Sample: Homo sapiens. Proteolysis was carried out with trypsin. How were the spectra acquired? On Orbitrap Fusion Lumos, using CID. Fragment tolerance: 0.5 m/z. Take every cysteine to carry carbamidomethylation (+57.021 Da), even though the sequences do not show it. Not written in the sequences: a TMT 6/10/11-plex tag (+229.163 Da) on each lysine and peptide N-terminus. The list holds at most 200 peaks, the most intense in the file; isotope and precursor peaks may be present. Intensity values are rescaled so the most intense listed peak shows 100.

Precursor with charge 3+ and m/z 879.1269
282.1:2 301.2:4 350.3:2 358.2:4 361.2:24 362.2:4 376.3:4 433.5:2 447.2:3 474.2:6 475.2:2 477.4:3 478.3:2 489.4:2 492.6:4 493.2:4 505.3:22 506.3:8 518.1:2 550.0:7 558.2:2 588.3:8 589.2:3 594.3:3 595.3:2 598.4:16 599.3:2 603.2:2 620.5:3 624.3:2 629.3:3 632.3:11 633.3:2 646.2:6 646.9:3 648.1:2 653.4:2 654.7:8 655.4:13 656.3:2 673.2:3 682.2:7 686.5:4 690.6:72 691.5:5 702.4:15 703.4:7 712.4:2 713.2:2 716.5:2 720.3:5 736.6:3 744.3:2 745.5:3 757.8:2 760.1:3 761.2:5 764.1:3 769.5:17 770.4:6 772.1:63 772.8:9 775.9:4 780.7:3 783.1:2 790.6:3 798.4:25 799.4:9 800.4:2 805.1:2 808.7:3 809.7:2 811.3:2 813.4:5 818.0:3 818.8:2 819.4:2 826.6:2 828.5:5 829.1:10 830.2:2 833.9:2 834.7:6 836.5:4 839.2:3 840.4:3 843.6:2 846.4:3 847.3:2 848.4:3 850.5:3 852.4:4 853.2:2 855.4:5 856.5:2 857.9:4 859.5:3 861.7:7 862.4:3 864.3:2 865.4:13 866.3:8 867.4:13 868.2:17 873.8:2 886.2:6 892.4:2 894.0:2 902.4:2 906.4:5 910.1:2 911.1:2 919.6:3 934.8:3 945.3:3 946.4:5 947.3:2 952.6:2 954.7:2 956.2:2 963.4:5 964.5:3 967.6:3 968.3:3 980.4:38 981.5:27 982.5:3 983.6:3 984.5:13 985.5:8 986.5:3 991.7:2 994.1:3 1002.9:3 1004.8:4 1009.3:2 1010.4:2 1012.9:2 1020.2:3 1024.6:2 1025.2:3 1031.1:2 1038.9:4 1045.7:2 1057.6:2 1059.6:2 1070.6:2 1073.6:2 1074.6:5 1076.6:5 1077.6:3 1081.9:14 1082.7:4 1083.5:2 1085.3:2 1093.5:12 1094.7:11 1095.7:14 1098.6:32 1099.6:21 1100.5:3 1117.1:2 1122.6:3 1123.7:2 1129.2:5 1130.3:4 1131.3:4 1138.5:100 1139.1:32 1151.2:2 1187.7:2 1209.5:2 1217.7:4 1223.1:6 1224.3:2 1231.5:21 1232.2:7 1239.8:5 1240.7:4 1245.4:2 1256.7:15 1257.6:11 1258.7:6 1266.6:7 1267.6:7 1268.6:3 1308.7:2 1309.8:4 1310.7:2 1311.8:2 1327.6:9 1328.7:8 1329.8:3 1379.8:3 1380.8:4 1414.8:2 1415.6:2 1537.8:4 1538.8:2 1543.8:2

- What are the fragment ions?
  358.2 is b2+; 361.2 is y2+; 362.2 is y2+ isotope; 474.2 is y3+; 475.2 is y3+ isotope; 505.3 is b3+; 506.3 is b3+ isotope; 588.3 is y4+; 589.2 is y4+ isotope; 598.4 is b9++; 654.7 is b10++; 690.6 is b11++; 702.4 is y5+; 703.4 is y5+ isotope; 769.5 is y12++; 772.1 is b12++; 798.4 is b6+; 799.4 is b6+ isotope; 865.4 is y6+; 866.3 is y6+ isotope; 980.4 is y7+; 981.5 is y7+ isotope; 984.5 is b7+; 985.5 is b7+ isotope; 1081.9 is b17++; 1093.5 is y8+; 1094.7 is y8+ isotope; 1098.6 is b8+; 1099.6 is b8+ isotope; 1138.5 is b18++; 1139.1 is y18++; 1231.5 is b19++; 1256.7 is y9+; 1257.6 is y9+ isotope; 1308.7 is b10+; 1327.6 is y10+; 1328.7 is y10+ isotope; 1379.8 is b11+; 1537.8 is y12+; 1538.8 is y12+ isotope

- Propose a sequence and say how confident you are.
  GAFPPVWNPIAYLDYNNLWR 99%

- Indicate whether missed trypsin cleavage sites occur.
  Missed sites: 0.

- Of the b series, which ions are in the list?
  b2, b3, b6, b7, b8, b9, b10, b11, b12, b17, b18 and b19.